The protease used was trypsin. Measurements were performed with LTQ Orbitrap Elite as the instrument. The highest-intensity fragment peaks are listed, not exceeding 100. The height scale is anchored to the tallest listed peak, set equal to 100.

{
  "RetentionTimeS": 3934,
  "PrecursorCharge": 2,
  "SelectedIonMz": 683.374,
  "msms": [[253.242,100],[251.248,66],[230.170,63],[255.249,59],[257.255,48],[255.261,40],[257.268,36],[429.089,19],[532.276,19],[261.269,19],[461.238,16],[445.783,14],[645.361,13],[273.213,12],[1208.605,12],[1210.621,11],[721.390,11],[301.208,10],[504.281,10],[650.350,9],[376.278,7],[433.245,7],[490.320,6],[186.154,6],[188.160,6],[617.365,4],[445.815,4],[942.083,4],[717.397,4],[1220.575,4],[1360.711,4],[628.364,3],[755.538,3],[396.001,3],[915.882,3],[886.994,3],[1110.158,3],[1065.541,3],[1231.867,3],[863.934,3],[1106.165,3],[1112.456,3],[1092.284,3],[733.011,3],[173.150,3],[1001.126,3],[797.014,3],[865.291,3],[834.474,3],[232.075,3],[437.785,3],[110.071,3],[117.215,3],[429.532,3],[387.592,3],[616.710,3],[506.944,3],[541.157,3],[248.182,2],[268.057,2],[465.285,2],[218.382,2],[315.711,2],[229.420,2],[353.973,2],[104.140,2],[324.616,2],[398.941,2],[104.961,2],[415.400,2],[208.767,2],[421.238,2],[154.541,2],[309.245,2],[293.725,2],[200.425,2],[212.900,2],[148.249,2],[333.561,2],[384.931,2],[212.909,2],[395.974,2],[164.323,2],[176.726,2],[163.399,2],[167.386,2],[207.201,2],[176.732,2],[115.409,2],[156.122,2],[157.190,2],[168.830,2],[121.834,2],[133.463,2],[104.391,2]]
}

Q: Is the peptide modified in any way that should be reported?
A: Yes, this peptide has a TMT 6/10/11-plex tag on the N-terminus, carbamidomethylation on C2, carbamidomethylation on C6 and a TMT 6/10/11-plex tag on K8.

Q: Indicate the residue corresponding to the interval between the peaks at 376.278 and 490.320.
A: Here the gap is 114.042, a match for asparagine (N) with its residue mass of 114.043.

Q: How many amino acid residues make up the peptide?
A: The peptide is 8 residues long.

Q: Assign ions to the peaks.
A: y1 +K[+229.1629] at 376.278; y2 +N at 490.320; y3 +C[+57.0215] at 650.350; y4 +A at 721.390; y5 +I at 834.474; y7 +C[+57.0215]A at 1065.541; b1 +[+229.1629]-A at 301.208; b2 +C[+57.0215] at 461.238; b3 +A at 532.276; b4 +I at 645.361; a1 at 273.213; a2 at 433.245; a3 at 504.281; a4 at 617.365; intact tag at 230.170

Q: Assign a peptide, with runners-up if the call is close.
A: [+229.1629]-AC[+57.0215]AIAC[+57.0215]NK[+229.1629], 0.99

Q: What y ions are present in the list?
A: y1, y2, y3, y4, y5 and y7.

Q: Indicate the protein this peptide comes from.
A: Serine hydroxymethyltransferase (A0A3Q2EBC7), residues 377 to 384.

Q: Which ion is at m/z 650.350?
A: You are looking at y3 at m/z 650.350, which corresponds to the last 3 residues (CNK), charge 1+.

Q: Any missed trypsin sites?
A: No missed cleavages.